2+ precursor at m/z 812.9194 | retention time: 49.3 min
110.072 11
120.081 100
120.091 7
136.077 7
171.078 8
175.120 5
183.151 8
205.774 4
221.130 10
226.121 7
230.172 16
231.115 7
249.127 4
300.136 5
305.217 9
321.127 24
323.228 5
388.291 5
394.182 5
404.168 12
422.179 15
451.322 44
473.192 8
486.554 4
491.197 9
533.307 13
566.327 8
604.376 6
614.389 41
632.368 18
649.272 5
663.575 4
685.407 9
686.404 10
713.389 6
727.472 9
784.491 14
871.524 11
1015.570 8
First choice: (+42.01)-MFTSTGSSGLYK(+304.21)
Match probability: 99%
Modifications: acetylation on the N-terminus and a TMTpro tag on K12 | Formula: C66[13C]7H114N14[15N]2O23S | Precursor error: +6.4 ppm | Explained intensity: 62% | Bonds covered: 8 of 11 | Residues the ladder does not order: M1-F2, S4-T5, G6-S7
Fragment ions:
| m/z | ion |
|---|---|
| 120.081 | Imm-F |
| 136.077 | Imm-Y |
| 305.217 | tag ion |
| 321.127 | b2 |
| 394.182 | a3 |
| 404.168 | b3-H2O |
| 422.179 | b3 |
| 451.322 | y1 |
| 491.197 | b4-H2O |
| 614.389 | y2 |
| 649.272 | b6-H2O |
| 727.472 | y3 |
| 784.491 | y4 |
| 871.524 | y5 |
| 1015.570 | y7 |

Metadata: The sample was prepared from Mus musculus. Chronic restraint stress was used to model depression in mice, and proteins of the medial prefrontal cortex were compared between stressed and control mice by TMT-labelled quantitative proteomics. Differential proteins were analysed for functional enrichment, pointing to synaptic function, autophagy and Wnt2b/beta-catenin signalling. Sample details: material: medial prefrontal cortex. Digested with trypsin. What were the spectra measured on? Orbitrap Fusion Lumos.